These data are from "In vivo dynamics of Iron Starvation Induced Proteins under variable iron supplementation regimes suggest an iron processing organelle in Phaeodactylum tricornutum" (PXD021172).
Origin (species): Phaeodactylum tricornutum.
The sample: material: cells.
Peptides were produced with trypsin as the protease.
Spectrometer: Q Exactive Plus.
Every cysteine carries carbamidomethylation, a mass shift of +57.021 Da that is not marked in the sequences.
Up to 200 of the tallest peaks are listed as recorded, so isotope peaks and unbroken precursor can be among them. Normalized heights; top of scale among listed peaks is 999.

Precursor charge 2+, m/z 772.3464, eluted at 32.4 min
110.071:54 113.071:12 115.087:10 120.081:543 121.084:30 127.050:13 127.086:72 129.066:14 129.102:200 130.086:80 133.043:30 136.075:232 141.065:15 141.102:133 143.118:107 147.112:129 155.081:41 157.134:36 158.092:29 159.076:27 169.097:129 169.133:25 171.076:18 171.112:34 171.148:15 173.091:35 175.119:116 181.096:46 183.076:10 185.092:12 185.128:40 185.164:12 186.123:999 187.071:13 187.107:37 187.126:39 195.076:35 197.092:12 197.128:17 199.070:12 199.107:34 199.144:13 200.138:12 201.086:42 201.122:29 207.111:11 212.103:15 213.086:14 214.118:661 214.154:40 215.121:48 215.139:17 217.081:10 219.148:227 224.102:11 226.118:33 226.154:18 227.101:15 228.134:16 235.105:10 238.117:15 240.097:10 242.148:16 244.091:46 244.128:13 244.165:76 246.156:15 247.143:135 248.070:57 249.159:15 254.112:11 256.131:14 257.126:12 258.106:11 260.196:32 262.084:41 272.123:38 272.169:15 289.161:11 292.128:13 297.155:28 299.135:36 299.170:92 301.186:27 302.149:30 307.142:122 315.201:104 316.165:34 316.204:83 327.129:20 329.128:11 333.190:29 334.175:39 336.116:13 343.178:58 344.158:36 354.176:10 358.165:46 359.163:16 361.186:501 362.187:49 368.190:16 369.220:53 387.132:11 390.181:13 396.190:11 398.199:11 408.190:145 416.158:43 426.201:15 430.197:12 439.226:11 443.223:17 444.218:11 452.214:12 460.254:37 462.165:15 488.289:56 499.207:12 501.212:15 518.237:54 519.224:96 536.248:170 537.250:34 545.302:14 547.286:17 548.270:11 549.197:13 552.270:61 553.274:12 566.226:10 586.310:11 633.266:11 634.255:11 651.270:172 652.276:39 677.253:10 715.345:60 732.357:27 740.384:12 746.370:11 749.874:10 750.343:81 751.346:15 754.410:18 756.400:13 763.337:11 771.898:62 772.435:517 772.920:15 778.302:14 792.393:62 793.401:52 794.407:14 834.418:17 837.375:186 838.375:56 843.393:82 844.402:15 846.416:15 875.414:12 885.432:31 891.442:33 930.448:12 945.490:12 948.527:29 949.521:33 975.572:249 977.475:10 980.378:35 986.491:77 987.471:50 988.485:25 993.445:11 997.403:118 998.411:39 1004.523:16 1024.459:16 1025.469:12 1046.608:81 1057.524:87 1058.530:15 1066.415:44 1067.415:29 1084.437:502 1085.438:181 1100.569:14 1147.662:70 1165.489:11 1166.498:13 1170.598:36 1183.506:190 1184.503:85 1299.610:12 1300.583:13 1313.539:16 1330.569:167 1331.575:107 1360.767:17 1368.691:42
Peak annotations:
| m/z | ion |
|---|---|
| 147.112 | y1 +K |
| 307.142 | y2 +C |
| 408.190 | y3 +T |
| 536.248 | y4 +Q |
| 651.270 | y5 +D |
| 750.343 | y6 +V |
| 837.375 | y7 +S |
| 997.403 | y8 +C |
| 499.207 | y8++ |
| 1084.437 | y9 +S |
| 1183.506 | y10 +V |
| 1330.569 | y11 +F |
| 214.118 | b2 +NV |
| 361.186 | b3 +F |
| 460.254 | b4 +V |
| 547.286 | b5 +S |
| 129.102 | y1-H2O |
| 130.086 | y1-NH3 |
| 390.181 | y3-H2O |
| 518.237 | y4-H2O |
| 519.224 | y4-NH3 |
| 633.266 | y5-H2O |
| 980.378 | y8-NH3 |
| 1165.489 | y10-H2O |
| 1313.539 | y11-NH3 |
| 197.092 | b2-NH3 |
| 343.178 | b3-H2O |
| 344.158 | b3-NH3 |
| 443.223 | b4-NH3 |
| 186.123 | a2 |
| 333.190 | a3 |
| 763.337 | precursor-H2O++ |
| 169.097 | int(VS-H2O) |
| 187.107 | int(VS) |
| 219.148 | int(VF-CO) |
| 244.091 | int(DQ) |
| 247.143 | int(VF) |
| 248.070 | int(SC) |
| 262.084 | int(TC) |
| 316.165 | int(FVS-H2O) |
| 334.175 | int(FVS) |
| 462.165 | int(CSVD) |
| 120.081 | immonium F |
| 133.043 | immonium C(cam) |
| 121.084 | immonium F iso1 |
| 187.126 | a2 iso1 |
| 215.121 | b2 iso1 |
| 362.187 | b3 iso1 |
| 537.250 | y4 iso1 |
| 652.276 | y5 iso1 |
| 751.346 | y6 iso1 |
| 838.375 | y7 iso1 |
| 998.411 | y8 iso1 |
| 1085.438 | y9 iso1 |
| 1166.498 | y10-H2O iso1 |
| 1184.503 | y10 iso1 |
| 1331.575 | y11 iso1 |
Leading candidate: NVFVSCSVDQTCK (confidence 99%)
Theoretical neutral mass: 1542.6807 Da
Error: -1.6 ppm
Matched intensity: 58%
Species: Phaeodactylum tricornutum
Neutral mass: 1542.678 Da
Stretches of unproven order: N1-V2